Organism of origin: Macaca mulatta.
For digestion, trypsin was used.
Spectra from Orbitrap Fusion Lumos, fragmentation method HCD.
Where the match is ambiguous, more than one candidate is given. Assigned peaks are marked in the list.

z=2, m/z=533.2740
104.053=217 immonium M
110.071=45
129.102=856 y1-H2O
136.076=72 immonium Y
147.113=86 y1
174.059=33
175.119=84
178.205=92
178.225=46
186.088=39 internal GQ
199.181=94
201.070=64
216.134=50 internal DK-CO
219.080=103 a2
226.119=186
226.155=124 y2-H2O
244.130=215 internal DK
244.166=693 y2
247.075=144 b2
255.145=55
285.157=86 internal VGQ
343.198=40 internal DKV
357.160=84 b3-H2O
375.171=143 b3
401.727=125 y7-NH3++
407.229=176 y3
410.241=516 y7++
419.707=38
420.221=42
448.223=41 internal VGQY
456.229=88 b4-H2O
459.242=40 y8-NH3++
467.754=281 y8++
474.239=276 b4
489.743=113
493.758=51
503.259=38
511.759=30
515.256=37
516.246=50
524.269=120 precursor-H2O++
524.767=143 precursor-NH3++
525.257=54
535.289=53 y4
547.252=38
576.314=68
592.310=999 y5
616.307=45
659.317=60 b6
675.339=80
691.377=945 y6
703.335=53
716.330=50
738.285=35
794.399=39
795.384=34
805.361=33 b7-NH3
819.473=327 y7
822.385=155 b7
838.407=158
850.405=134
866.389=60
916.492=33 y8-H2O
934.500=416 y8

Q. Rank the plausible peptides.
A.
  MDKVGQYPK, probability 99%

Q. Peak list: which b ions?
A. b2, b3, b4, b6 and b7.

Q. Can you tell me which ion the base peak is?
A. The signal at m/z 592.310 corresponds to y5, namely the last 5 residues (GQYPK), charge 1+.

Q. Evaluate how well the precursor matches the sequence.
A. The error is +0.9 ppm, given a calculated m/z of 533.2735.

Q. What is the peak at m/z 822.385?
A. The signal at m/z 822.385 is annotated b7: the first 7 residues (MDKVGQY), charge 1+.